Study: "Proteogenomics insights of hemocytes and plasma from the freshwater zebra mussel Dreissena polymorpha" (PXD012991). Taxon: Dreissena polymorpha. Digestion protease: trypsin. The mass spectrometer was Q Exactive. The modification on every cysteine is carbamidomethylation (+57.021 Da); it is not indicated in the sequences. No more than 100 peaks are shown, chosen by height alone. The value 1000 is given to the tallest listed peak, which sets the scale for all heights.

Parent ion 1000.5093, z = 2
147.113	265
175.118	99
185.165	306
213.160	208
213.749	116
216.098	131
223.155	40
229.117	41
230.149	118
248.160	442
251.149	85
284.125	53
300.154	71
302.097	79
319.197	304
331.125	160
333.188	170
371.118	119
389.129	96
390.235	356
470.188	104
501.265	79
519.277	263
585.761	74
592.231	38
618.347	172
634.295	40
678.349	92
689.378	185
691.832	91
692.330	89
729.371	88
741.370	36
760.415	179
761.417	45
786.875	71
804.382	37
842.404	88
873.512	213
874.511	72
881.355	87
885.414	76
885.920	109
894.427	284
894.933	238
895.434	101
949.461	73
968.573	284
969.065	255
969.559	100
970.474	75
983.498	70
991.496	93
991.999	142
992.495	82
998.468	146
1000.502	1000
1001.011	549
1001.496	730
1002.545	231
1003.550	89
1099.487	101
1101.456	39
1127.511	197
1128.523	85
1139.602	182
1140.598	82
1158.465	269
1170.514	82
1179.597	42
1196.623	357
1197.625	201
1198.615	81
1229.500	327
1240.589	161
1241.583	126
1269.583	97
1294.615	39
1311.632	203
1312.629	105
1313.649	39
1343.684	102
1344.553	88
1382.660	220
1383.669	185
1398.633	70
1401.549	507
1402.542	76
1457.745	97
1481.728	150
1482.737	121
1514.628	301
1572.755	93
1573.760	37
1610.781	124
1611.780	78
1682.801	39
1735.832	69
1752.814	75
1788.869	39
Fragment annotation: 147.113 = y1 +K, 248.160 = y2 +T, 319.197 = y3 +A, 390.235 = y4 +A, 519.277 = y5 +E, 618.347 = y6 +V, 689.378 = y7 +A, 760.415 = y8 +A, 873.512 = y9 +L, 1002.545 = y10 +E, 1139.602 = y11 +H, 1196.623 = y12 +G, 1343.684 = y13 +F, 1457.745 = y14 +N, 729.371 = y14^2+, 1572.755 = y15 +D, 786.875 = y15^2+, 894.427 = y17^2+ +SQ, 213.160 = b2 +LV, 804.382 = b7, 998.468 = b9 +GH, 1127.511 = b10 +E, 1240.589 = b11 +L, 1311.632 = b12 +A, 1382.660 = b13 +A, 691.832 = b13^2+, 1481.728 = b14 +V, 741.370 = b14^2+, 1610.781 = b15 +E, 230.149 = y2-18, 501.265 = y5-18, 1179.597 = y12-17, 1682.801 = y16-18, 842.404 = y16-17^2+, 885.414 = y17-18^2+, 885.920 = y17-17^2+, 1294.615 = b12-17, 1735.832 = b17-17, 185.165 = a2, 970.474 = a9, 991.496 = p-18^2+, 991.999 = p-17^2+, 1000.502 = p^2+, 216.098 = internal SQ, 229.117 = internal VE, 300.154 = internal AVE, 331.125 = internal SQD, 692.330 = b13^2+ iso1, 761.417 = y8 iso1, 874.511 = y9 iso1, 894.933 = y17^2+ iso1, 895.434 = y17^2+ iso2, 992.495 = p-17^2+ iso1, 1001.011 = p^2+ iso1, 1003.550 = y10 iso1, 1128.523 = b10 iso1, 1140.598 = y11 iso1, 1197.625 = y12 iso1, 1241.583 = b11 iso1, 1312.629 = b12 iso1, 1383.669 = b13 iso1, 1482.737 = b14 iso1, 1573.760 = y15 iso1, 1611.780 = b15 iso1
Interpretation: LVSQDNFGHELAAVEAATK (confidence 99%)
Modifications: none; Chemical formula: C87H138N24O30; Calculated monoisotopic mass: 1999.0011 Da; Precursor mass error: +1.5 ppm; Explained intensity: 68%; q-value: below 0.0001; Source protein: Uncharacterized protein (DPMN_099624, A0A9D4R7U4); Position in protein: 12-30; Order not fixed by the main ion series: L1-V2, S3-Q4
Looks chimeric with: ADDSVLGDAGGYSCWDTGR (2+, m/z 1001.42): 175.118 = y1, 302.097 = b3, 333.188 = y3, 389.129 = b4, 634.295 = y5, 881.355 = y7, 1158.465 = y10, 1229.500 = y11, 1401.549 = y13, 1514.628 = y14